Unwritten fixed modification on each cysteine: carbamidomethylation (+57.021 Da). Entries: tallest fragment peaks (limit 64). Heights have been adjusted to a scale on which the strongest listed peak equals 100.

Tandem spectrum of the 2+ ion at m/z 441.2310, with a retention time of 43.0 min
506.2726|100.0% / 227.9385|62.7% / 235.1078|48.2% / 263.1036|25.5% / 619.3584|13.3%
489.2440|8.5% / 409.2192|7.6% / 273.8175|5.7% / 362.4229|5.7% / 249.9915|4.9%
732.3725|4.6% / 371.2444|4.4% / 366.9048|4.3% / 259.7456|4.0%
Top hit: DFIPSFR
Confidence: 0.98
Chemical formula: C42H60N10O11
Theoretical neutral mass: 880.4443 Da
Precursor mass error: +3.6 ppm
Intensity explained: 68%
Bond coverage: 3 of 6
Measured neutral mass: 880.447 Da
Stretches of unproven order: D1-F2, S5-R7
Peak annotations: 409.22: y3 +SFR | 506.27: y4 +P | 619.36: y5 +I | 263.10: b2 +DF | 489.24: y4-NH3 | 235.11: a2

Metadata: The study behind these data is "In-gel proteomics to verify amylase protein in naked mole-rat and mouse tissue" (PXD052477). Species in the dataset: Mus musculus and Heterocephalus glaber. Recorded for this sample: extract: in-gel tryptic digest. Proteins were proteolysed with trypsin. Recorded with HCD fragmentation (instrument: Orbitrap Exploris 480).